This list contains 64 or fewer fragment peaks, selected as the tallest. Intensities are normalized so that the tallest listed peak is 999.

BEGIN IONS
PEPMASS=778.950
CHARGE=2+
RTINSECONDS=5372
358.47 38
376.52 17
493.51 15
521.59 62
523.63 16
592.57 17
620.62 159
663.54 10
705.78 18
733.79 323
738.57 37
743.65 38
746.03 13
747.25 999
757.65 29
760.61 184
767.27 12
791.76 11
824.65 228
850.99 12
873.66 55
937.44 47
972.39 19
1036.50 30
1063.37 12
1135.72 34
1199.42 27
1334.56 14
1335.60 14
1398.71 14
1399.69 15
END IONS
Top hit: [+229.1629]-QYVIPGM[+15.9949]FK[+229.1629] (near certain)
Elemental formula: C68[13C]8H119N13[15N]2O17S
Monoisotopic mass: 1555.8838 Da
Bonds covered: 5 of 8
Taxon: Homo sapiens
Order taken from the database: Q1-Y2, P5-M7
Fragment ions: y1 (376.52) | b2 (521.59) | y2 (523.63) | b3 (620.62) | b4 (733.79) | y5 (824.65)

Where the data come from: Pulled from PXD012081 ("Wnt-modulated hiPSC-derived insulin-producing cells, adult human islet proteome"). The sample was obtained from Homo sapiens. Recorded for this sample: run type: fraction series; material: hiPSC-derived pancreatic endocrine cells and adult pancreatic islets (mixed in TMT pool); extract: basic pH reversed-phase peptide fraction. The protease here was trypsin. Tandem mass spectra were obtained on Orbitrap Fusion by means of CID fragmentation. Fragments were measured at unit resolution, so match them within 0.5 m/z.